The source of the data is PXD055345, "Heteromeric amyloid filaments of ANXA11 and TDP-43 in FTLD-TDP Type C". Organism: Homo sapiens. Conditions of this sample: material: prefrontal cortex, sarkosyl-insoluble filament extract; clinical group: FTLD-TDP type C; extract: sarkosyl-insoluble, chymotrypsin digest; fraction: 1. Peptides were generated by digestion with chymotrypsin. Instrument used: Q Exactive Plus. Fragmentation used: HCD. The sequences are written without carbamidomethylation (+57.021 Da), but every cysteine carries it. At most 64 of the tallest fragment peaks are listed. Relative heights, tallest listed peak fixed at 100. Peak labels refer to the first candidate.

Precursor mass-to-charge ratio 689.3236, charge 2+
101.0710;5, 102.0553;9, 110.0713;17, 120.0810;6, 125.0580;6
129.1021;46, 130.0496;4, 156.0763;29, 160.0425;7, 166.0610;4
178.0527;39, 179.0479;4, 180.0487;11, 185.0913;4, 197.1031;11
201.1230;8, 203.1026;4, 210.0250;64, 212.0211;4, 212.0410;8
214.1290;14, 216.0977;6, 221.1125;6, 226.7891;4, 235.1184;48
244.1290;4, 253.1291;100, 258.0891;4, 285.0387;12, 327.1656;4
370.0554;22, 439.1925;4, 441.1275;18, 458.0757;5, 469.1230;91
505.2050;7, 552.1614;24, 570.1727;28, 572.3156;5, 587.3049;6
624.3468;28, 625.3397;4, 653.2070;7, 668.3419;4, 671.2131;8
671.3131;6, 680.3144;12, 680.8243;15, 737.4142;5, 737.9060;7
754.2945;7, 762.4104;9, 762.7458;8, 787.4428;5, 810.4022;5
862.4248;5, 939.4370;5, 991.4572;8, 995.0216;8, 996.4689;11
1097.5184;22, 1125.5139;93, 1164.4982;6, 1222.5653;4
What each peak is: 102.0553 is imm E, 110.0713 is imm H, 156.0763 is y1, 197.1031 is b2-NH3, 214.1290 is b2, 235.1184 is y2-H2O, 253.1291 is y2, 439.1925 is y4, 624.3468 is b6, 680.3144 is precursor-H2O^2+, 754.2945 is y7, 810.4022 is b8, 939.4370 is b9, 996.4689 is b10, 1097.5184 is a11, 1125.5139 is b11, 1164.4982 is y11, 1222.5653 is b12
Suggested sequence: GRPVVDGEEGEPH (0.99)
Calculated monoisotopic mass: 1376.6321 Da | Mass error: +0.4 ppm | Explained intensity: 43% | Bonds covered: 7 of 12 | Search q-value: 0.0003 | Stretches of unproven order: G1-R2, P3-D6, G7-E8